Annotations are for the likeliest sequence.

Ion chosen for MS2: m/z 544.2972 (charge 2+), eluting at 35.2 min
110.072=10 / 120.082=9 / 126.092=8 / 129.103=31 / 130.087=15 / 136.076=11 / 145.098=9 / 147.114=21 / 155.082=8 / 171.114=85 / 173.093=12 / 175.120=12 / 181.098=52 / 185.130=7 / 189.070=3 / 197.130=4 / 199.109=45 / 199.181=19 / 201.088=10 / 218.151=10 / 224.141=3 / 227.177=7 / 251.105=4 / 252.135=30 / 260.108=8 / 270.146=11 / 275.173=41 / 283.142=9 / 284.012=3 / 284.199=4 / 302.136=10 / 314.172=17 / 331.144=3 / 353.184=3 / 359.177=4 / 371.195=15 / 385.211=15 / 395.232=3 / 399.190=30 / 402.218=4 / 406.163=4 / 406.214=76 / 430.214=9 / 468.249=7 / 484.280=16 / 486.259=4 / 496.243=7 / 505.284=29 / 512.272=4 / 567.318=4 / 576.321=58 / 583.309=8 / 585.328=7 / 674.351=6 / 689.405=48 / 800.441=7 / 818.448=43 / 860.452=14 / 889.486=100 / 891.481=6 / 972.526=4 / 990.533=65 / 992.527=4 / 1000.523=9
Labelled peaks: y1 (147.114); y2 (218.151); y3 (275.173); y4 (406.214); y5 (505.284); y6 (576.321); y7 (689.405); y8 (818.448); y9 (889.486); y10 (990.533); b2 (199.109); b3 (270.146); b4 (399.190); b5 (512.272); b6 (583.309); y1-H2O (129.103); y1-NH3 (130.087); y8-H2O (800.441); y10-H2O (972.526); b2-H2O (181.098); b3-H2O (252.135); a2 (171.114); a4 (371.195); a5 (484.280); int. TA-CO (145.098); int. TA-H2O (155.082); int. TA (173.093); int. IA (185.130); int. MG (189.070); int. AE (201.088); int. MGA (260.108); int. IAV (284.199); int. TAE (302.136); int. AEI (314.172); int. AVMG (359.177); int. AEIA (385.211)
Sequences that fit:
1. PTAEIAVMGAK 99%
Chemical formula: C47H82N12O15S
Calculated monoisotopic mass: 1086.5743 Da
Precursor error: +5.1 ppm
Matched intensity: 83%
Protein match: Propionyl-CoA carboxylase beta chain, mitochondrial (PCCB, P05166)
Organism: Homo sapiens
Order taken from the database: none

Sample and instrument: The sample is from Homo sapiens. The method of fragmentation was HCD.